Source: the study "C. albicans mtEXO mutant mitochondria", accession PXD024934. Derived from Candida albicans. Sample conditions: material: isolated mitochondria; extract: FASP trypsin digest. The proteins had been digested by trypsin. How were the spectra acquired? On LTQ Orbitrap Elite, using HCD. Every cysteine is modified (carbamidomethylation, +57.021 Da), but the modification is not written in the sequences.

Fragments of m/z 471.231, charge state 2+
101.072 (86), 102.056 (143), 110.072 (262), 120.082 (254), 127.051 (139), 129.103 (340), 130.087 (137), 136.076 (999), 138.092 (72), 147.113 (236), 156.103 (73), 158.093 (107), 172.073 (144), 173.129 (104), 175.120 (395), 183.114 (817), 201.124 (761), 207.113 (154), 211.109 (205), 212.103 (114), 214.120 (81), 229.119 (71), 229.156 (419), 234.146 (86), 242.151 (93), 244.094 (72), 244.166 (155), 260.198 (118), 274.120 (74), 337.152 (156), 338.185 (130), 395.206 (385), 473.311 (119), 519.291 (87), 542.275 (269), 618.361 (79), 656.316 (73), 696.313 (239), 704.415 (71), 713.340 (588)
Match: EVGNFGYR (99%)
Modifications: none
Theoretical neutral mass: 940.4403 Da
Intensity explained: 53%
Cleavages seen: 6 of 7
Protein: Mitochondrial 37S ribosomal protein MRPS35 (CAALFM_C205300CA, A0A1D8PHE0)
Organism: Candida albicans
Measured neutral mass: 940.447 Da
Identified fragments:
a1	102.056
Imm-F	120.082
Imm-Y	136.076
y1-NH3	158.093
internal GN	172.073
y1	175.120
a2	201.124
b2-H2O	211.109
b2	229.119
y2	338.185
y3	395.206
y4	542.275
y5	656.316
y6-NH3	696.313
y6	713.340